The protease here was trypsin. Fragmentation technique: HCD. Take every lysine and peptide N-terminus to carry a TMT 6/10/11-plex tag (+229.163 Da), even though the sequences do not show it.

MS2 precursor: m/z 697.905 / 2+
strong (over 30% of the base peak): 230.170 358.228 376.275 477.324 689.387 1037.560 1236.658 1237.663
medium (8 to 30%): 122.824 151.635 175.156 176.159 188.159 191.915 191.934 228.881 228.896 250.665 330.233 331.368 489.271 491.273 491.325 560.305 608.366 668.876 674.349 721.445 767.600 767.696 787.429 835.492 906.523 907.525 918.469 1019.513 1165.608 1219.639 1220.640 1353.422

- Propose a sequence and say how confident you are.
  QMANLMTK
Match probability: 0.90
Also possible: n/a

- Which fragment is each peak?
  [(376.28, "y1 +K"), (477.32, "y2 +T"), (608.37, "y3 +M"), (721.45, "y4 +L"), (835.49, "y5 +N"), (906.52, "y6 +A"), (1037.56, "y7 +M"), (358.23, "b1 +Q"), (489.27, "b2 +M"), (560.31, "b3 +A"), (674.35, "b4 +N"), (787.43, "b5 +L"), (918.47, "b6 +M"), (1019.51, "b7 +T"), (330.23, "a1"), (689.39, "parent-NH3++"), (230.17, "cleaved tag")]

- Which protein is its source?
  Phosphoglucomutase (CYJ91_04615, A0AAP8J256), residues 472 to 479 (shared; other genes: 2).

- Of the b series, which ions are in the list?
  b1, b2, b3, b4, b5, b6 and b7.

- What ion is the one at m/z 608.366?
  What appears at m/z 608.366 is y3, namely the last 3 residues (MTK), charge 1+.